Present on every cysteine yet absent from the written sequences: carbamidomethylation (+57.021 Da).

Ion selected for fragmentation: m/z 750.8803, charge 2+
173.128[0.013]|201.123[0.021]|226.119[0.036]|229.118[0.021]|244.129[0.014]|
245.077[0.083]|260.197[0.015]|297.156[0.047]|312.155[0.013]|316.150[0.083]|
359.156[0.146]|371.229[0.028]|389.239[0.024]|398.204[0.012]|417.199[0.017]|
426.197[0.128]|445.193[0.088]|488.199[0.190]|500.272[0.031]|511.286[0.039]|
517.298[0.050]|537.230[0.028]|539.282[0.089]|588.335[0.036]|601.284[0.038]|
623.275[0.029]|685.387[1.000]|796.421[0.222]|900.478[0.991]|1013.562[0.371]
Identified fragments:
mz,ion
260.197,y2
389.239,y3
517.298,y4
588.335,y5
685.387,y6
900.478,y8
1013.562,y9
244.129,b2
359.156,b3
488.199,b4
601.284,b5
371.229,y3-H2O
500.272,y4-NH3
796.421,y7-NH3
226.119,b2-H2O
173.128,IS-CO internal
201.123,IS internal
229.118,LD internal
245.077,DE internal
297.156,QPA internal
426.197,PAQE internal
445.193,DEIS internal
539.282,PAQEL internal
ID: [Carbamyl]-SLDEISQPAQELK
Estimated probability: 90%
Theoretical neutral mass: 1499.7468 Da; Mass error: -0.5 ppm; Protein match: Collagen alpha-3(VI) chain (COL6A3, P12111); Precursor neutral mass: 1499.746 Da

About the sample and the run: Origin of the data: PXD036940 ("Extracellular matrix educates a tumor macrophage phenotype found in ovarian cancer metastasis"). In terms of species, the sample is from Homo sapiens. Recorded for this sample: clinical group: ovarian cancer metastasis; extract: ECM enrichment, urea solubilization, trypsin digest. Protein digestion was performed with trypsin. Measured on Q Exactive.